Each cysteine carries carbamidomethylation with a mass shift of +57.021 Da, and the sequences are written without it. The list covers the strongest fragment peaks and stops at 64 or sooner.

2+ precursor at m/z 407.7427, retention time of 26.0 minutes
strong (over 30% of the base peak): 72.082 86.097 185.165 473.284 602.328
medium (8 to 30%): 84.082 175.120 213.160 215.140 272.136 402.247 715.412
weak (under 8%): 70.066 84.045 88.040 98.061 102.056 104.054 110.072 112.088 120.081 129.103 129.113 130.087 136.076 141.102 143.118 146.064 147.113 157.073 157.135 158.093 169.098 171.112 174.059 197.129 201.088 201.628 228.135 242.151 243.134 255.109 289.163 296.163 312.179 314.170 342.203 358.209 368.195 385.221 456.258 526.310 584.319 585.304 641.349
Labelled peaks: 72.082 (immonium V) | 185.165 (a2) | 86.097 (immonium L/I) | 602.328 (y5) | 473.284 (y4) | 213.160 (b2) | 175.120 (y1) | 272.136 (y2-NH3) | 715.412 (y6) | 215.140 (internal-LE-CO) | 402.247 (y3) | 243.134 (internal-LE) | 584.319 (y5-H2O) | 289.163 (y2) | 314.170 (internal-LEA) | 385.221 (y3-NH3) | 585.304 (y5-NH3) | 158.093 (y1-NH3) | 342.203 (b3) | 102.056 (immonium E) | 84.045 (immonium E-H2O) | 201.088 (internal-EA) | 456.258 (y4-NH3) | 228.135 (internal-LN) | 112.088 (immonium R-NH3) | 296.163 (internal-LEA-H2O) | 358.209 (y6 2+) | 129.113 (immonium R)
Peptide candidates:
- VLEALNR | 99%
Modifications: none
Formula: C35H63N11O11
Calculated monoisotopic mass: 813.4709 Da
Precursor error: -0.0 ppm
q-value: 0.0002
Residues whose order the peaks leave open: none

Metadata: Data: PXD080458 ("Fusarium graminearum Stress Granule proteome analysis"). organism=Fusarium graminearum. Conditions of this sample: extract: stress granule-enriched fraction. Protease for the digest: trypsin. Instrument | Q Exactive.